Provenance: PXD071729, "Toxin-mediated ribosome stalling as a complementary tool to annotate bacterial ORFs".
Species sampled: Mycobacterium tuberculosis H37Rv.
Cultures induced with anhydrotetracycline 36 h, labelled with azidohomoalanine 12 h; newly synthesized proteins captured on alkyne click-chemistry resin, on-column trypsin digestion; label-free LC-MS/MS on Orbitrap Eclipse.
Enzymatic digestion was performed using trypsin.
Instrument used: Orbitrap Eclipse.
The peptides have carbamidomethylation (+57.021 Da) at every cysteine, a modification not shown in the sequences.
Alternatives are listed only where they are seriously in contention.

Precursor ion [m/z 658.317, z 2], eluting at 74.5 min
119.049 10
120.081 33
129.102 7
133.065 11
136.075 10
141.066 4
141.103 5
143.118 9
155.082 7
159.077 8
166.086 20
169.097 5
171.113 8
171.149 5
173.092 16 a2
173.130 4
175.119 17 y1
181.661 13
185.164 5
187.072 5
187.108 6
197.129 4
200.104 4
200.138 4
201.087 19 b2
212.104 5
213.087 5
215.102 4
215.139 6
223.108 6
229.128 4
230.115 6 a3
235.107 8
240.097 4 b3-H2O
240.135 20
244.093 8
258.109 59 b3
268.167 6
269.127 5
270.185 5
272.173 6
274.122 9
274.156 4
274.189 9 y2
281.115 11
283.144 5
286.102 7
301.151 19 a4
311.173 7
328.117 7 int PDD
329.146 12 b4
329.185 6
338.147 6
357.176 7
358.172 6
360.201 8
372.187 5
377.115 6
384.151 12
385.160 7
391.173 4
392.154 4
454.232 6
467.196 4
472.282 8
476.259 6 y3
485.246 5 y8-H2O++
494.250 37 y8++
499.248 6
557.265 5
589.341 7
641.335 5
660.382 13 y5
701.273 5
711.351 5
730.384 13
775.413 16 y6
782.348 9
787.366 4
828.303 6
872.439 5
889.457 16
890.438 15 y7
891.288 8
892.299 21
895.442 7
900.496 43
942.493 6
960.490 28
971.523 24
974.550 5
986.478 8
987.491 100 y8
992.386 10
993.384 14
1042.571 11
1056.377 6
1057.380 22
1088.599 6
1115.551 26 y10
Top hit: AEGAPDDALW[Oxidation]VR [0.90]
Formula: C57H86N16O20
Explained intensity: 35%
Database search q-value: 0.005